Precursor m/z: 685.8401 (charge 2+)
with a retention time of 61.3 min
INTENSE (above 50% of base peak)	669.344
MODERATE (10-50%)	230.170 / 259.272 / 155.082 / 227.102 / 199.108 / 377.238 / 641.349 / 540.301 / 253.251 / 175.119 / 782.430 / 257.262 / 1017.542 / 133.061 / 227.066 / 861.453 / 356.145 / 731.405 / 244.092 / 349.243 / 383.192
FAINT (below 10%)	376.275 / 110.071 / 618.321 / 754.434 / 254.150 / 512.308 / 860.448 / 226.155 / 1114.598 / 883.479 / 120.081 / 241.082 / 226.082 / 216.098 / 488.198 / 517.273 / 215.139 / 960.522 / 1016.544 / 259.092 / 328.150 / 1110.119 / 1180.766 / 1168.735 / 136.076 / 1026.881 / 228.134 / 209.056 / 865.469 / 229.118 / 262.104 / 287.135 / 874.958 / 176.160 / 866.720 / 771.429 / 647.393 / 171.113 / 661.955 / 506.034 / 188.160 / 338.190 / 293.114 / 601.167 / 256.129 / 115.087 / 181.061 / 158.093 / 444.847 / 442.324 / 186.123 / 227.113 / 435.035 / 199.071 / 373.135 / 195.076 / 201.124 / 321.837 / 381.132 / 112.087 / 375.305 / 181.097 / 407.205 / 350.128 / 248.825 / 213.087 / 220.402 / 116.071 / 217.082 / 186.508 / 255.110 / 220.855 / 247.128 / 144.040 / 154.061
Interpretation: [TMT6plex]-FYEITPEEN
Estimated probability: 99%
Also possible: none in contention
Theoretical neutral mass: 1369.6605 Da; Mass error: +3.8 ppm; Explained intensity: 41%; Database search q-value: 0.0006; Organism: Pisum sativum; Measured neutral mass: 1369.666 Da; Specificity: one end was not made by the enzyme
Fragment matches:
b3 669.344
tag ion 230.170
b1 377.238
a3 641.349
b2 540.301
b4 782.430
y1 133.061
int(PEE) 356.145
y2-H2O 244.092
a1 349.243
a4 754.434
a2 512.308
b5 883.479
Imm-F 120.081
y4 488.198
int(TPE) 328.150
Imm-Y 136.076
b5-H2O 865.469
y2 262.104
y3-H2O 373.135

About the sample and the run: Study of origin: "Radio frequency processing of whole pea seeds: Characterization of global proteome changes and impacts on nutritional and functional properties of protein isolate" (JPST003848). The sample under study is from Lathyrus oleraceus subsp. oleraceus. Sample details: material: seed protein isolate. Digested with trypsin. Acquisition instrument: Q Exactive.